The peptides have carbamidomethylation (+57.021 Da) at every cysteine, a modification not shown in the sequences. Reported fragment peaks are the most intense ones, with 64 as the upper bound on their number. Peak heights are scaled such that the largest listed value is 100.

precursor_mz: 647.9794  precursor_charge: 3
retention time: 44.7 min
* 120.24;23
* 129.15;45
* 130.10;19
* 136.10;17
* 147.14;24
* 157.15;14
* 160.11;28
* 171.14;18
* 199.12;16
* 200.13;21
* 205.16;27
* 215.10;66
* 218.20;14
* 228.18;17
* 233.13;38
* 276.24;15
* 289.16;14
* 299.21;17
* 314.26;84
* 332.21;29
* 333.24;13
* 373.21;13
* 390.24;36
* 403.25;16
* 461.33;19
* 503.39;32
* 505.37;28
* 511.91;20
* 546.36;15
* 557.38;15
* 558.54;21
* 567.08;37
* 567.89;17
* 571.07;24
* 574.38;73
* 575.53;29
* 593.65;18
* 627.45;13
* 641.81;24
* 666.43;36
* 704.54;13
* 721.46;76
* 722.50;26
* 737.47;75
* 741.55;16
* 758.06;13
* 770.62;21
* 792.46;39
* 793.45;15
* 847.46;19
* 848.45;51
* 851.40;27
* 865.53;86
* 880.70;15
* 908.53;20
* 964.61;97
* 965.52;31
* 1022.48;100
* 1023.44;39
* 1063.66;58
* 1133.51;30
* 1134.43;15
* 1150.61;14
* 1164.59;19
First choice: DGHPCPGAVSPGPSGLPPSR
How sure: 0.50
Also possible: anything else (prob. 0.50)
Observed mass: 1940.916 Da
Peak labels:
y10 964.61
y12 1150.61
b7 721.46
b12 2+ 567.08
y1-H2O 157.15
b8 or b17 2+ 792.46
b7 13C 722.50
y10 13C 965.52

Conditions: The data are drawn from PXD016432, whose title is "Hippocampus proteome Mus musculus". Derived from Mus musculus. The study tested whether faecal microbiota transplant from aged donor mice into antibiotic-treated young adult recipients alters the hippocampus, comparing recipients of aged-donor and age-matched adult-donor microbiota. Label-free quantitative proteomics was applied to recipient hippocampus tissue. Proteolysis was carried out with trypsin. Acquired on Orbitrap Fusion ETD with HCD. Fragment tolerance: 0.5 m/z.